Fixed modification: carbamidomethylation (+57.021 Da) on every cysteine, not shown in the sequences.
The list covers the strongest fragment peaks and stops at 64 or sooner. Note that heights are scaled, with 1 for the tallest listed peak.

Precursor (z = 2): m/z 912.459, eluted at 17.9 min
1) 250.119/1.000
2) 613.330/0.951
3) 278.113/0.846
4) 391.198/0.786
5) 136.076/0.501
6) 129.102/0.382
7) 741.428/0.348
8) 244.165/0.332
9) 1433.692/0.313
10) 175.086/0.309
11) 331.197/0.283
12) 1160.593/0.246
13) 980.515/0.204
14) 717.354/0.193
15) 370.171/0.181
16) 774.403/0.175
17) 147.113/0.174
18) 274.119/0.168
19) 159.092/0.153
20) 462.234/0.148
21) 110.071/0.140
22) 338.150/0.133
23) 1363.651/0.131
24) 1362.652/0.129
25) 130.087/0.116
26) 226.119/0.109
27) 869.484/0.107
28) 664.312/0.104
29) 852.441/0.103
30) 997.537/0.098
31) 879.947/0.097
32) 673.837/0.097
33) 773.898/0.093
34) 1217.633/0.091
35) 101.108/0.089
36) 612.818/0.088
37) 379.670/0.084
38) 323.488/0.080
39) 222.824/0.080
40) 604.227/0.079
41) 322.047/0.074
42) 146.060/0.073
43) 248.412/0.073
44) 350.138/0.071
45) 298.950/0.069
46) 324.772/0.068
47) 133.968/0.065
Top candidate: NYLAW[+15.9949]YQQKPGQSPK
Posterior probability: 75%
Explained peaks:
1) 250.119/1.000 = a2
2) 613.330/0.951 = y6
3) 278.113/0.846 = b2
4) 391.198/0.786 = b3
5) 136.076/0.501 = immonium Y
6) 129.102/0.382 = y1-H2O
7) 741.428/0.348 = y7
8) 244.165/0.332 = y2
9) 1433.692/0.313 = y12
10) 175.086/0.309 = n/a
11) 331.197/0.283 = y3
12) 1160.593/0.246 = y10
13) 980.515/0.204 = y9-NH3
14) 717.354/0.193 = y12++
15) 370.171/0.181 = int. PGQS
16) 774.403/0.175 = n/a
17) 147.113/0.174 = y1
18) 274.119/0.168 = int. AW[+15.9949]
19) 159.092/0.153 = immonium W
20) 462.234/0.148 = b4
21) 110.071/0.140 = n/a
22) 338.150/0.133 = n/a
23) 1363.651/0.131 = n/a
24) 1362.652/0.129 = n/a
25) 130.087/0.116 = y1-NH3
26) 226.119/0.109 = n/a
27) 869.484/0.107 = y8
28) 664.312/0.104 = b5
29) 852.441/0.103 = y8-NH3
30) 997.537/0.098 = y9
31) 879.947/0.097 = n/a
32) 673.837/0.097 = n/a
33) 773.898/0.093 = y13++
34) 1217.633/0.091 = n/a
35) 101.108/0.089 = immonium K
36) 612.818/0.088 = n/a
37) 379.670/0.084 = n/a
38) 323.488/0.080 = n/a
39) 222.824/0.080 = n/a
40) 604.227/0.079 = n/a
41) 322.047/0.074 = n/a
42) 146.060/0.073 = n/a
43) 248.412/0.073 = n/a
44) 350.138/0.071 = n/a
45) 298.950/0.069 = n/a
46) 324.772/0.068 = n/a
47) 133.968/0.065 = n/a

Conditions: The peptides result from digestion with trypsin. The peptide ions were fragmented by HCD; the mass spectrometer was Q Exactive HF.